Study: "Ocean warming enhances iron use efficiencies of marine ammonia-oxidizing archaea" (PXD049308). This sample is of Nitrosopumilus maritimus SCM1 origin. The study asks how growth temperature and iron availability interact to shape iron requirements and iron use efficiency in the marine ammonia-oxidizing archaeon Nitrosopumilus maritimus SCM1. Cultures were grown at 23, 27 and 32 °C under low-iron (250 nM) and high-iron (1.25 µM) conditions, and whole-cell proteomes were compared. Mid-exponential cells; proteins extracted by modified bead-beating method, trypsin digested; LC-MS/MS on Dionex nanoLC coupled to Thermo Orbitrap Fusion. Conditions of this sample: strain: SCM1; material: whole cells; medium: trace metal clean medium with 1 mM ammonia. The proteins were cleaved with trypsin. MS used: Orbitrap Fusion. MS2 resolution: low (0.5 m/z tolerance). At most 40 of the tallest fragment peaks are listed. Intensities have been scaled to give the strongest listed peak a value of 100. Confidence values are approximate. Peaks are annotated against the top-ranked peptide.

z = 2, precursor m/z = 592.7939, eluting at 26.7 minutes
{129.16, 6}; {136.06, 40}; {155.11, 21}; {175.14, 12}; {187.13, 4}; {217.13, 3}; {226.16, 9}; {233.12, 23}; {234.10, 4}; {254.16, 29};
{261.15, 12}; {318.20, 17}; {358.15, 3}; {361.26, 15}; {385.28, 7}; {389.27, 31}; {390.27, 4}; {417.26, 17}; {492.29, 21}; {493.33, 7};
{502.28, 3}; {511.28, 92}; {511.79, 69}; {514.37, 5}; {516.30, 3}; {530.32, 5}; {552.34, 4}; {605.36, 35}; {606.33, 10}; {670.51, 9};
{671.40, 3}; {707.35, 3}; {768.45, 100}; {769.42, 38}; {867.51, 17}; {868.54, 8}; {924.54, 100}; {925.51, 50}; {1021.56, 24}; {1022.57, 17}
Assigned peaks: 175.14 [y1+]; 361.26 [y3+]; 492.29 [y4+]; 605.36 [y5+]; 768.45 [y6+]; 867.51 [y7+]; 924.54 [y8+]; 1021.56 [y9+]; 511.28 [y9++]; 261.15 [b2+]; 318.20 [b3+]; 417.26 [b4+]; 502.28 [y9-H2O++]; 233.12 [a2+]; 389.27 [a4+]; 552.34 [a5+]; 493.33 [y4+ iso1]; 606.33 [y5+ iso1]; 769.42 [y6+ iso1]; 868.54 [y7+ iso1]; 925.51 [y8+ iso1]; 1022.57 [y9+ iso1]
Assignment: YPGVYLMGER
Confidence: 99%
Lower-ranked matches: none found
Theoretical neutral mass: 1183.5696 Da
Mass error: +3.1 ppm
Protein: FeS assembly protein SufB (Nmar_0495, A9A1A5)
Location: 300-309
Measured neutral mass: 1183.573 Da